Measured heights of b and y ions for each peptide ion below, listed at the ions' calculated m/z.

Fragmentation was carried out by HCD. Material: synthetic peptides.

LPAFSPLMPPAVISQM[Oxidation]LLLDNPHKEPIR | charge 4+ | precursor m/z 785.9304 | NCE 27
```
"175.119","1" = y1
"211.144","2" = b2
"385.256","2" = y3
"438.756","1" = y7++
"495.778","4" = y8++
"514.298","2" = y4
"516.282","4" = b5
"553.291","4" = y9++
"573.979","1" = y14+++
"602.989","5" = y15+++
"609.833","5" = y10++
"613.334","4" = b6
"640.684","4" = y16+++
"642.393","1" = y5
"666.375","7" = y11++
"722.917","12" = y12++
"726.419","17" = b7
"729.737","5" = y19+++
"762.088","100" = y20+++
"796.435","14" = y13++
"805.768","1" = y21+++
"857.459","46" = b8
"860.464","9" = y14++
"876.505","4" = y7
"903.980","35" = y15++
"960.522","20" = y16++
"990.548","4" = y8
"1010.056","7" = y17++
"1045.575","6" = y18++
"1094.101","25" = y19++
"1105.575","1" = y9
"1122.602","11" = b11
"1142.628","12" = y20++
"1218.659","1" = y10
"1221.670","11" = b12
"1334.754","2" = b13
```

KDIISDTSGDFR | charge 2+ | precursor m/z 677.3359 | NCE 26
```
"175.119","3" = y1
"244.129","17" = b2
"322.187","100" = y2
"357.213","24" = b3
"470.297","26" = b4
"494.236","3" = y4
"557.329","6" = b5
"581.268","7" = y5
"672.356","10" = b6
"682.315","23" = y6
"773.404","3" = b7
"797.342","16" = y7
"860.436","2" = b8
"884.374","85" = y8
"997.458","47" = y9
"1032.484","73" = b10
"1110.543","27" = y10
"1225.570","39" = y11
```

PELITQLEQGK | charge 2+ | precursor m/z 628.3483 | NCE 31
```
"147.113","32" = y1
"204.134","19" = y2
"227.103","100" = b2
"332.193","14" = y3
"340.187","77" = b3
"402.217","3" = y7++
"453.271","16" = b4
"461.235","16" = y4
"574.320","17" = y5
"682.377","7" = b6
"702.378","12" = y6
"803.426","73" = y7
"916.510","48" = y8
"1029.594","54" = y9
"1052.562","3" = b9
"1158.636","20" = y10
```

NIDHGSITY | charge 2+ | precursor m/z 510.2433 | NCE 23
```
"182.081","100" = y1
"228.134","10" = b2
"283.129","62" = y2
"339.166","1" = y6++
"369.182","2" = b7++
"419.706","23" = b8++
"453.222","4" = y8++
"480.220","4" = b4
"537.242","2" = b5
"624.274","11" = b6
"737.358","54" = b7
"792.352","35" = y7
"838.405","61" = b8
"905.436","2" = y8
```

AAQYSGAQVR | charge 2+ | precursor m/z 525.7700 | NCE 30
```
"136.074","3" = imm. Y
"143.081","22" = b2
"175.119","11" = y1
"271.140","35" = b3
"274.187","6" = y2
"309.172","8" = y6++
"390.704","1" = y7++
"402.246","11" = y3
"434.203","5" = b4
"454.733","4" = y8++
"473.283","8" = y4
"521.235","1" = b5
"530.305","47" = y5
"617.337","93" = y6
"780.400","100" = y7
"908.458","14" = y8
```

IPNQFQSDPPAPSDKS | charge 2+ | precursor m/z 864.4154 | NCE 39
```
"211.144","9" = b2
"234.145","15" = y2
"325.187","8" = b3
"349.172","9" = y3
"436.204","10" = y4
"453.246","10" = b4
"533.257","69" = y5
"600.314","6" = b5
"604.294","9" = y6
"701.346","16" = y7
"702.326","4" = y13++
"728.373","4" = b6
"798.399","100" = y8
"913.426","4" = y9
"930.432","10" = b8
"1000.458","2" = y10
"1275.585","2" = y12
```

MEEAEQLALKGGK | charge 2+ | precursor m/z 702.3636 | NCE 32
```
"147.113","12" = y1
"204.134","9" = y2
"261.090","100" = b2
"261.156","59" = y3
"389.251","53" = y4
"390.133","54" = b3
"407.761","3" = y8++
"461.170","21" = b4
"472.282","3" = y9++
"502.335","37" = y5
"507.801","9" = y10++
"572.322","23" = y11++
"573.372","68" = y6
"590.213","9" = b5
"636.843","19" = y12++
"686.456","47" = y7
"718.271","7" = b6
"814.515","45" = y8
"831.355","7" = b7
"902.392","7" = b8
"943.557","57" = y9
"1014.594","60" = y10
"1143.637","57" = y11
"1200.593","3" = b11
"1272.679","17" = y12
```

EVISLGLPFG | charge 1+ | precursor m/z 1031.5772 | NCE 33
```
"223.108","14" = y2
"229.118","21" = b2
"320.160","100" = y3
"342.202","14" = b3
"429.234","13" = b4
"433.245","13" = y4
"542.318","4" = b5
"599.340","48" = b6
"603.350","2" = y6
"690.382","1" = y7
"712.424","6" = b7
```

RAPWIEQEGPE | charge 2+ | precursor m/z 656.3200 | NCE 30
```
"148.060","2" = y1
"228.146","15" = b2
"245.113","100" = y2
"302.135","43" = y3
"377.206","3" = b6++
"431.177","8" = y4
"505.756","2" = b8++
"511.278","15" = b4
"534.267","3" = b9++
"559.236","5" = y5
"624.362","37" = b5
"688.278","3" = y6
"753.404","24" = b6
"801.362","1" = y7
"881.463","21" = b7
"1010.505","39" = b8
"1067.527","60" = b9
"1084.495","4" = y9
```